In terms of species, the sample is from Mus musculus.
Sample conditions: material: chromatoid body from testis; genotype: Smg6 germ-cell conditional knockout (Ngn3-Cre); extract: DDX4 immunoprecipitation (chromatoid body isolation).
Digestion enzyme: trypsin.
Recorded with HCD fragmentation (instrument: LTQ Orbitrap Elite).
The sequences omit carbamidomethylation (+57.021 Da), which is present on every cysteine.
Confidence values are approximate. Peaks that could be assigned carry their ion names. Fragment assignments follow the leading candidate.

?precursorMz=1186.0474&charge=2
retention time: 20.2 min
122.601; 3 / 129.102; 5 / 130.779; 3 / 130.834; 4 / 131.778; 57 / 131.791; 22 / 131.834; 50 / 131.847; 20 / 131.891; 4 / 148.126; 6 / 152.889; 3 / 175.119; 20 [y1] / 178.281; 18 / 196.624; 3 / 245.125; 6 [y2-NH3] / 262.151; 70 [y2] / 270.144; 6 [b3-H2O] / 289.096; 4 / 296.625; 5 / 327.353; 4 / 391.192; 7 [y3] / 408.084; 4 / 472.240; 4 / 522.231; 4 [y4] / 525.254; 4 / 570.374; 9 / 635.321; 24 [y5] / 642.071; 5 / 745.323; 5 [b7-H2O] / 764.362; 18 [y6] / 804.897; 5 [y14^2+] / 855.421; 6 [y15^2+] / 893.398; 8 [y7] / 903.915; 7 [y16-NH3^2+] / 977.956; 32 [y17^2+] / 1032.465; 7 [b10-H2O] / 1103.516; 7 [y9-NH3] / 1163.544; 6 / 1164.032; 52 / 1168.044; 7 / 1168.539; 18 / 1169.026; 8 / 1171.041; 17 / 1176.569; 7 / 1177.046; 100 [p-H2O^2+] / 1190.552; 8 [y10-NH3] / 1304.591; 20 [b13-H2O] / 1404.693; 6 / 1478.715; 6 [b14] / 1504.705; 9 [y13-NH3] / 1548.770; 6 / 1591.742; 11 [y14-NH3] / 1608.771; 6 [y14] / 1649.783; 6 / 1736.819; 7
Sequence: LSSEMNTSTVNSAREELMESR - 0.99
Chemical formula: C93H159N29O39S2 | Monoisotopic mass: 2370.0791 Da | Error: +0.5 ppm | Intensity explained: 51% | Cleavages seen: 10 of 20 | From protein: Lamin-B1 (Lmnb1, P14733) | Taxon: Mus musculus